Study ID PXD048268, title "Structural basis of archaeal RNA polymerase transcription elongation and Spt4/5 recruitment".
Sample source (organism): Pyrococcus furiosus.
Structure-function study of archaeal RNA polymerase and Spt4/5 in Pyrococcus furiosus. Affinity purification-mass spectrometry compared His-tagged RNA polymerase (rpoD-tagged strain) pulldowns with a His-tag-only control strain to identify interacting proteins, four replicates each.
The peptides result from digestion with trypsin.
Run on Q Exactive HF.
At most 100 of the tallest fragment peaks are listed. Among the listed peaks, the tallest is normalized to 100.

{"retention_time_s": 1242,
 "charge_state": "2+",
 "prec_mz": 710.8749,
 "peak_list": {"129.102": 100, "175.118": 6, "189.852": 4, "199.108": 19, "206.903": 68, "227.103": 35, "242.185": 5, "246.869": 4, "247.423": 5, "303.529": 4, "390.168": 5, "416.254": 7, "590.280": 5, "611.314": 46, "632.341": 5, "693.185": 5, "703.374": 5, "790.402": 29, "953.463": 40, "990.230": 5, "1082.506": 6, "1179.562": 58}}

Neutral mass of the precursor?
It comes to 1419.735 Da, via (m/z − 1.00728) × 2.

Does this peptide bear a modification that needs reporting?
None.

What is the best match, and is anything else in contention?
1. LKPEYSASEVAAR (0.99)

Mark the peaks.
175.118 is y1 | 416.254 is y4 | 632.341 is y6 | 703.374 is y7 | 790.402 is y8 | 953.463 is y9 | 1082.506 is y10 | 1179.562 is y11 | 590.280 is y11^2 | 242.185 is b2

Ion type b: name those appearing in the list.
b2.

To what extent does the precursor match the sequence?
That is an error of -0.4 ppm, since the calculated m/z is 710.8752.